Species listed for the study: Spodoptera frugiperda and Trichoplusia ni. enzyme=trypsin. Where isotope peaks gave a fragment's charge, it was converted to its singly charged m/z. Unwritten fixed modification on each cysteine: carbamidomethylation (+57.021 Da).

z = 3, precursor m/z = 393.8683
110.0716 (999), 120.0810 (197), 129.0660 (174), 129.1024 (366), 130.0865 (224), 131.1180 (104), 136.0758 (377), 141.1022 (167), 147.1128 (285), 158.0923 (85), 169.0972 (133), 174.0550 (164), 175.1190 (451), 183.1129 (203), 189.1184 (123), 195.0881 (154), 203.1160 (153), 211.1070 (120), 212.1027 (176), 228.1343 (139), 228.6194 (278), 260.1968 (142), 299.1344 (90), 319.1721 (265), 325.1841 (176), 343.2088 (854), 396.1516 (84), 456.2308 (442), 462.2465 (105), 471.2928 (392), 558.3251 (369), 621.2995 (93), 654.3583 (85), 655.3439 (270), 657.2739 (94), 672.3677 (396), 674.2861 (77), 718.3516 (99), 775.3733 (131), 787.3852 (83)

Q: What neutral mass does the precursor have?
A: Neutral mass = 3 × (m/z − 1.00728) = 1178.583 Da.

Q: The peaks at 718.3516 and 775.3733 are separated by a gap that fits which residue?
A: gap=57.0217; residue=glycine (G); residue mass=57.0215

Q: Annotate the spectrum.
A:
- immonium H, 110.0716
- immonium Y, 136.0758
- a2, 141.1022
- y1-NH3, 158.0923
- b2, 169.0972
- y1, 175.1190
- b4 2+, 203.1160
- y3, 343.2088
- b5, 462.2465
- y5, 621.2995
- y6, 718.3516
- y7, 775.3733

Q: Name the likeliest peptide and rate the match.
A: PAVHGPYDPAR
Assignment confidence: 0.99